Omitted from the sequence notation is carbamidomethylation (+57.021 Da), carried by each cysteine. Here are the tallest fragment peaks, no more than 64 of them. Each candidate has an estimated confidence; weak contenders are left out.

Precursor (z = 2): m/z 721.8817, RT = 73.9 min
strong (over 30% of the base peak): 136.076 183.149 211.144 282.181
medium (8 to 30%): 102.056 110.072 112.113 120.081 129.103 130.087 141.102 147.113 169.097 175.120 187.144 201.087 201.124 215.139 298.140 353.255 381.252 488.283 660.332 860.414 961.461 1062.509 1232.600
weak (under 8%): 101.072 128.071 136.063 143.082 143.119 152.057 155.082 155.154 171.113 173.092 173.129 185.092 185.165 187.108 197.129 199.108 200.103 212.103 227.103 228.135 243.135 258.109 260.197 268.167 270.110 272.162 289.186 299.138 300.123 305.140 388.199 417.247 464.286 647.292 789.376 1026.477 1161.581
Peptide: [+26.0157]-IAAVTTAEGDAQAAK - 0.85
Calculated monoisotopic mass: 1441.7413 Da
Mass error: +5.2 ppm
Intensity explained: 64%
Bonds covered: 11 of 14
Organism: Caenorhabditis elegans
Neutral mass: 1441.749 Da
Stretches of unproven order: I1-A2, G9-D10
Interpreted peaks: 282.181 -> b_3, 211.144 -> b_2, 183.149 -> a_2, 147.113 -> y_1, 129.103 -> y_1-H2O, 1062.509 -> y_11, 130.087 -> y_1-NH3, 381.252 -> b_4, 488.283 -> y_5, 660.332 -> y_7, 961.461 -> y_10, 201.124 -> y_2-NH3, 353.255 -> a_4, 860.414 -> y_9, 102.056 -> immonium E, 112.113 -> a_1, 201.087 -> AE internal, 789.376 -> y_8, 101.072 -> immonium Q, 173.092 -> TA internal, 417.247 -> y_4, 289.186 -> y_3, 464.286 -> b_5-H2O, 258.109 -> AEG internal, 200.103 -> AQ internal, 272.162 -> y_3-NH3, 155.082 -> TA-H2O internal, 143.082 -> AA internal, 1161.581 -> y_12, 171.113 -> AV internal, 143.119 -> AV-CO internal

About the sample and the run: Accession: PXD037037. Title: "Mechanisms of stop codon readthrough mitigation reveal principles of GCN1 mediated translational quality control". The study covers Caenorhabditis elegans and Homo sapiens. Protein digestion was performed with trypsin. The measurements used Q Exactive HF as the mass spectrometer and HCD for fragmentation.